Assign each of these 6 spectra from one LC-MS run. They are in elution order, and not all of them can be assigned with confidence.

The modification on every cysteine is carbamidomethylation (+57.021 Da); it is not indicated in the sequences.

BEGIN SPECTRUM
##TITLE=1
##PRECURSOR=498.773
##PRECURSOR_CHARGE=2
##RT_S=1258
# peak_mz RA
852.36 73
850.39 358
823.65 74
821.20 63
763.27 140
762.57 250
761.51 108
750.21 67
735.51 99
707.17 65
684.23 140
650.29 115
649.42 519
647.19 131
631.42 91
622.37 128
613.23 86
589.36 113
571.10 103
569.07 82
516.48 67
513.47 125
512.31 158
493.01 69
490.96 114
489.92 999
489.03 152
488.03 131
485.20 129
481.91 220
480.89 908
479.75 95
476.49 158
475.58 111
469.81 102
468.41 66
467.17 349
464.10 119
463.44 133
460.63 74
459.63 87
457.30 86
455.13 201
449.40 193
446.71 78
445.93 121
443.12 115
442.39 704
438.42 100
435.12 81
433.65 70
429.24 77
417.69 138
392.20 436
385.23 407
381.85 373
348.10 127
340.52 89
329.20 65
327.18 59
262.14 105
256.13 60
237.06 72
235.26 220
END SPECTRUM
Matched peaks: 262.14: y2; 512.31: y4; 649.42: y5; 762.57: y6; 381.85: y6^2; 463.44: y7^2; 235.26: b2; 348.10: b3; 485.20: b4; 622.37: b5; 735.51: b6; 850.39: b7; 631.42: y5-H2O; 489.92: precursor-H2O^2; 650.29: y5 13C
Assignment: AYLHHLDK (prob. 0.95)
Modified residues: none; Theoretical neutral mass: 995.5189 Da; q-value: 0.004

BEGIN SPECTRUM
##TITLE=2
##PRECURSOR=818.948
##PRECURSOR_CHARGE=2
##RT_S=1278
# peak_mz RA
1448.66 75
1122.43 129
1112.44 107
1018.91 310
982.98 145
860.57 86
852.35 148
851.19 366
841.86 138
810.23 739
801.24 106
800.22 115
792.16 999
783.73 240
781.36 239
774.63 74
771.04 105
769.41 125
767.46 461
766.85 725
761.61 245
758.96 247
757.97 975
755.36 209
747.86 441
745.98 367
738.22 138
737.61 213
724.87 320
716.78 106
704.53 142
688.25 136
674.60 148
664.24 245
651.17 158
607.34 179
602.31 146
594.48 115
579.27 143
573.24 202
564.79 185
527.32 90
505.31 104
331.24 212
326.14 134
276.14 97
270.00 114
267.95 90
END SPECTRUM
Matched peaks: nothing assigned
Assignment: unassigned

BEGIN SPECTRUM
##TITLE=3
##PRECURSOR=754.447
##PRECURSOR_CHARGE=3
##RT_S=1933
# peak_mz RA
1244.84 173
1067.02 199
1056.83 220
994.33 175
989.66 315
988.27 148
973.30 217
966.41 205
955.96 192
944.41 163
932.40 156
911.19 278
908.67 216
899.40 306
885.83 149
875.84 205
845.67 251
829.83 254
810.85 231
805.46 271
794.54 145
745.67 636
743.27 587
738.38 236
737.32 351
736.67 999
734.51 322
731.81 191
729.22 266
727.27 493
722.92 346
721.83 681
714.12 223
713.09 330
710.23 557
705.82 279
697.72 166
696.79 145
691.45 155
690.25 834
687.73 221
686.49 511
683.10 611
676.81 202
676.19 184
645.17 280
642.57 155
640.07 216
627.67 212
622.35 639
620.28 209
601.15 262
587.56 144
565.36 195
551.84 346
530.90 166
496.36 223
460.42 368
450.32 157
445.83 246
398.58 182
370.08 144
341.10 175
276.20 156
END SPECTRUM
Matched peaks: 276.20: y2; 676.19: y6; 932.40: y8; 989.66: y9; 551.84: y10^2; 686.49: y13^2; 899.40: y17^2; 683.10: y19^3; 445.83: b8^2; 530.90: b10^2; 944.41: b18^2; 601.15: y11^2 or y5-H2O
Assignment: ITIHTARPGIVIGKKGEDVEK (prob. 0.70); or something unlisted (prob. 0.30)

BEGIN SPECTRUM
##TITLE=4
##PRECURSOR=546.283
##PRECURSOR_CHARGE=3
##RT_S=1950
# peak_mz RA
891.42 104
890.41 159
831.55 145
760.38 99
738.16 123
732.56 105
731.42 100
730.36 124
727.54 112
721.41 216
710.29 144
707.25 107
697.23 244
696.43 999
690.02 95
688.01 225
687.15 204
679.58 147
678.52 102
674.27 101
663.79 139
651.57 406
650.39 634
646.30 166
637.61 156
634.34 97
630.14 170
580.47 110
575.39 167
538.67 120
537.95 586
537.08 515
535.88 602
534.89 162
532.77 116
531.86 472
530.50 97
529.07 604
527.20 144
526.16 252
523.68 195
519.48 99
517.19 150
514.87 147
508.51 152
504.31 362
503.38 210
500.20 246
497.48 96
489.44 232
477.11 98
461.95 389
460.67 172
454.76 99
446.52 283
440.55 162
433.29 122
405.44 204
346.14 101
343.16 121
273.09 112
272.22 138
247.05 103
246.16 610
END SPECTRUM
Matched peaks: nothing assigned
Assignment: not identified

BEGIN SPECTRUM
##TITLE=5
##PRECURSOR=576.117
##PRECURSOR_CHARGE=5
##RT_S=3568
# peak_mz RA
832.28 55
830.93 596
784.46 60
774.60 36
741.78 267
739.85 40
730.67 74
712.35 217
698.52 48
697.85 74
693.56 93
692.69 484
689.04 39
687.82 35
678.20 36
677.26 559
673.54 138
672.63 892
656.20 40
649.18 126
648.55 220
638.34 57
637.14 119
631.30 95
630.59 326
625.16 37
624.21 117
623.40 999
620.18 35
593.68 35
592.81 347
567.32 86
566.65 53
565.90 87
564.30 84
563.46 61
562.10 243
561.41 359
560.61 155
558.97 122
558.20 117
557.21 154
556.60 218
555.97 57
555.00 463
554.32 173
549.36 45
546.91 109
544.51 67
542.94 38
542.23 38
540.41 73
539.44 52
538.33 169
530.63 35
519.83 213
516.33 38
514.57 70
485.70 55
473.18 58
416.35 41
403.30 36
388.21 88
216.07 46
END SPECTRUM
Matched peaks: 403.30: y3; 830.93: y15^2; 592.81: y16^3; 630.59: y17^3; 741.78: y19^3; 388.21: b4; 538.33: b6-H2O; 784.46: b8-H2O; 692.69: y18^3 or b13^2; 539.44: b6-H2O 13C
Assignment: ATNTPAVFWLDPARAHDAQVIAKVER (prob. 0.75); or something unlisted (prob. 0.25)

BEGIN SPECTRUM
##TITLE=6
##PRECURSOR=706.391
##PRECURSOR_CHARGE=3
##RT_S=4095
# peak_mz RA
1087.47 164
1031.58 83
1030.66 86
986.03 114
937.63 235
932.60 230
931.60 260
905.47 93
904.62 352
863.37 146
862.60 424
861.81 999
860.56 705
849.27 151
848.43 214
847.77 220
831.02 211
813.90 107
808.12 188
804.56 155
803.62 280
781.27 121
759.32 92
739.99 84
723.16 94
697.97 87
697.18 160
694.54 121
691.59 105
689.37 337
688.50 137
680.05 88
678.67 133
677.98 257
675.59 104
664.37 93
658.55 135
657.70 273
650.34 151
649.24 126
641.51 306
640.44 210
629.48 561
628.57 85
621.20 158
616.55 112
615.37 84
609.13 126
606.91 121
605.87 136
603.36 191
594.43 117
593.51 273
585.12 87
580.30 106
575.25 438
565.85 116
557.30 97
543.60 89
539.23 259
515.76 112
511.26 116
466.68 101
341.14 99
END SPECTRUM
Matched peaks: 688.50: y8; 803.62: y9; 860.56: y10; 1030.66: b9; 629.48: b12^2; 641.51: y15-H2O^2; 931.60: y11 or b8; 986.03: b21^2 or y21^2; 804.56: y9 13C
Assignment: M[Oxidation]TDRKAVLVVGAGDATGGAIAK (prob. 0.20); or GIEEQMKNGVVAGYPLLGLK selected as M+1 (prob. 0.20); or something unlisted (prob. 0.60)
Another sequence also explains some of the peaks.

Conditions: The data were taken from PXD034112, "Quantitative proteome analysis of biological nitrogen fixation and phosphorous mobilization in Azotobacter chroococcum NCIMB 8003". The digest was prepared with trypsin. Instrument = Orbitrap Fusion; fragmentation = CID. Fragments were measured at unit resolution, so match them within 0.5 m/z.